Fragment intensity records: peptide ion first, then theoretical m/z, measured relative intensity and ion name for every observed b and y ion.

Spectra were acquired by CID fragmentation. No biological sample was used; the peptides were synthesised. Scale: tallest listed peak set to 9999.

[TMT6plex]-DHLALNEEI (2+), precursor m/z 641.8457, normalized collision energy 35
BEGIN PEAKS
261.145 100 y2
333.692 500 b4 2+
345.197 200 b1
390.187 300 y3
447.256 1100 b6 2+
469.751 100 y8 2+
482.256 600 b2
504.230 600 y4
511.777 3999 b7 2+
576.298 9999 b8 2+
595.340 1300 b3
617.314 500 y5
666.377 1800 b4
688.351 300 y6
779.461 2800 b5
801.435 100 y7
893.504 900 b6
1022.547 700 b7
END PEAKS

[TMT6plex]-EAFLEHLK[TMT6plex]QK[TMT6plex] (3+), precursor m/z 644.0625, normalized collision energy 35
BEGIN PEAKS
359.213 1578 b1
376.276 2106 y1
430.250 1578 b2
431.300 2368 y3 2+
478.756 2368 b6 2+
487.842 6840 y4 2+
504.334 2895 y2
535.298 526 b7 2+
556.371 9999 y5 2+
577.318 2368 b3
620.893 1842 y6 2+
677.435 1578 y7 2+
690.402 2368 b4
713.927 4472 b8 2+
750.969 2895 y8 2+
777.956 3420 b9 2+
786.487 7104 y9 2+
819.445 6576 b5
861.592 2632 y3
956.504 2368 b6
974.676 1053 y4
1069.588 1053 b7
1111.735 526 y5
END PEAKS

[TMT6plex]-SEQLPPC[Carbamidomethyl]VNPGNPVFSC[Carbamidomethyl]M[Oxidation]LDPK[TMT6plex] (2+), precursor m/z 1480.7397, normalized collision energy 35
BEGIN PEAKS
446.245 666 b2
473.328 9999 y2
574.303 2888 b3
588.355 222 y3
687.387 6889 b4
784.440 666 b5
1008.506 444 y6
1041.524 1111 b7
1095.538 889 y7
1137.550 3110 y18 2+
1140.592 2888 b8
1194.092 222 y19 2+
1242.606 1333 y8
1254.635 7778 b9
1351.688 222 b10
1408.709 666 b11
1438.727 3999 y10
1522.752 4665 b12
1552.770 444 y11
1609.792 444 y12
1706.844 4665 y13
1718.873 1555 b14
1820.887 1777 y14
1865.942 1333 b15
1919.956 444 y15
1952.974 444 b16
END PEAKS

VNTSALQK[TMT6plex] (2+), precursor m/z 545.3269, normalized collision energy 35
BEGIN PEAKS
214.119 500 b2
315.166 800 b3
344.731 400 y4 2+
376.276 9999 y1
388.247 100 y5 2+
402.198 500 b4
438.771 3401 y6 2+
473.235 2300 b5
495.793 500 y7 2+
504.334 8500 y2
586.320 2800 b6
617.418 6201 y3
688.456 2400 y4
714.378 3200 b7
775.488 1800 y5
876.535 1500 y6
END PEAKS

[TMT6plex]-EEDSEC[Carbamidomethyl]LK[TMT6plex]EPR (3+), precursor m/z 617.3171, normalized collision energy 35
BEGIN PEAKS
272.172 2300 y2
359.213 200 b1
488.255 300 b2
516.297 1100 y6 2+
603.282 2400 b3
624.334 1400 y8 2+
681.848 400 y9 2+
690.314 100 b4
725.368 1600 b8 2+
746.369 300 y10 2+
789.890 9999 b9 2+
819.357 600 b5
838.416 600 b10 2+
979.388 100 b6
1092.472 200 b7
END PEAKS

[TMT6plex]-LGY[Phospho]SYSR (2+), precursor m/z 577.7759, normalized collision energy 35
BEGIN PEAKS
175.119 1899 y1
262.151 3401 y2
343.254 4499 b1
400.276 1100 b2
425.214 800 y3
512.246 900 y4
643.305 2199 b3
730.337 1999 b4
755.276 1100 y5
812.297 7900 y6
893.401 9999 b5
980.433 3100 b6
END PEAKS

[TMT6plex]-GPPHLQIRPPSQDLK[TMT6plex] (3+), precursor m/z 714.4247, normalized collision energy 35
BEGIN PEAKS
287.192 700 b1
309.682 600 b4 2+
366.224 200 b5 2+
376.276 700 y1
384.244 300 b2
430.253 800 b6 2+
458.769 200 y6 2+
481.297 200 b3
486.795 400 b7 2+
489.360 5600 y2
507.295 1800 y7 2+
564.846 1999 b8 2+
585.346 600 y8 2+
604.387 500 y3
613.372 200 b9 2+
618.356 1100 b4
641.888 500 y9 2+
661.898 1400 b10 2+
705.917 2400 y10 2+
731.440 800 b5
732.445 700 y4
762.459 1100 y11 2+
769.444 800 b12 2+
819.477 500 y5
826.957 9999 b13 2+
830.988 800 y12 2+
859.499 700 b6
879.515 1100 y13 2+
883.499 600 b14 2+
916.530 300 y6
928.041 3200 y14 2+
972.583 600 b7
1013.583 2500 y7
1128.684 400 b8
1169.684 100 y8
END PEAKS

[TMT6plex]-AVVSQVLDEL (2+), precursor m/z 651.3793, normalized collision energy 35
BEGIN PEAKS
261.145 172 y2
301.207 690 b1
376.171 1379 y3
400.276 1034 b2
489.255 2241 y4
499.344 2414 b3
586.376 9999 b4
588.324 1552 y5
714.435 2241 b5
716.383 690 y6
803.415 862 y7
813.503 4310 b6
902.483 690 y8
926.587 4138 b7
1001.551 345 y9
1041.614 1552 b8
1170.657 517 b9
END PEAKS

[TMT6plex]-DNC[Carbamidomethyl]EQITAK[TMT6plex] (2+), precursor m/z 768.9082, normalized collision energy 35
BEGIN PEAKS
331.226 200 y4 2+
345.197 3899 b1
376.276 5600 y1
447.313 4399 y2
459.240 1899 b2
459.777 400 y6 2+
539.792 300 y7 2+
548.361 9999 y3
596.813 300 y8 2+
619.271 2300 b3
661.445 4799 y4
748.313 8598 b4
789.503 3899 y5
876.372 8197 b5
918.546 2300 y6
989.456 7402 b6
1078.576 2199 y7
1090.504 3501 b7
1161.541 3200 b8
1192.619 4699 y8
END PEAKS

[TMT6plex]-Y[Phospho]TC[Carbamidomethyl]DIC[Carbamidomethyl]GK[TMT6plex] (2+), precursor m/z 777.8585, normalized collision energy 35
BEGIN PEAKS
376.276 900 y1
433.297 1400 y2
473.200 1100 b1
574.248 500 b2
593.328 3100 y3
706.412 9999 y4
734.278 500 b3
821.439 1000 y5
849.305 9999 b4
962.389 1999 b5
981.469 1300 y6
1082.517 2400 y7
1122.420 900 b6
1179.441 700 b7
END PEAKS

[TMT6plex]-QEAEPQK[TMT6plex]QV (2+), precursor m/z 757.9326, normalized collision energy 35
BEGIN PEAKS
246.145 100 y2
358.229 1600 b1
414.761 500 y5 2+
479.282 200 y6 2+
487.271 3601 b2
514.801 1000 y7 2+
558.308 2300 b3
603.403 1600 y3
635.364 3601 b7 2+
687.351 9301 b4
699.393 9101 b8 2+
731.461 600 y4
784.404 200 b5
828.514 9999 y5
912.462 1000 b6
957.557 1200 y6
1028.594 3300 y7
1157.636 1800 y8
1269.720 200 b7
END PEAKS

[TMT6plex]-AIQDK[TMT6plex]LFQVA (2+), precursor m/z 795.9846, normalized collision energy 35
BEGIN PEAKS
301.207 600 b1
414.291 600 b2
507.821 1100 b5 2+
542.350 500 b3
564.363 2199 b6 2+
637.897 2700 b7 2+
645.885 500 y9 2+
657.377 3899 b4
701.927 9999 b8 2+
751.461 5400 b9 2+
934.592 2800 y6
1014.635 200 b5
1049.619 500 y7
1127.719 400 b6
1177.678 700 y8
1274.787 500 b7
1290.762 500 y9
END PEAKS

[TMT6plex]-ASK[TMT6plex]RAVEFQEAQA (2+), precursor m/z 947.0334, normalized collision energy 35
BEGIN PEAKS
536.356 500 b6 2+
600.877 1400 b7 2+
674.411 1000 b8 2+
693.320 200 y6
738.440 3501 b9 2+
745.497 200 b3
753.417 100 y11 2+
796.933 300 y12 2+
802.962 9999 b10 2+
838.480 6498 b11 2+
901.598 600 b4
902.510 9501 b12 2+
921.431 100 y8
972.635 200 b5
1071.704 700 b6
1148.569 200 y10
1200.746 1000 b7
1347.815 400 b8
1475.873 300 b9
1505.827 100 y11
1592.859 200 y12
1604.916 200 b10
1675.953 200 b11
END PEAKS

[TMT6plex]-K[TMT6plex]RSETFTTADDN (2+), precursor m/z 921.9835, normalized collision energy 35
BEGIN PEAKS
587.428 100 b1
604.364 100 b6 2+
654.887 200 b7 2+
705.411 400 b8 2+
740.930 800 b9 2+
798.443 7299 b10 2+
855.957 9999 b11 2+
959.604 200 b4
END PEAKS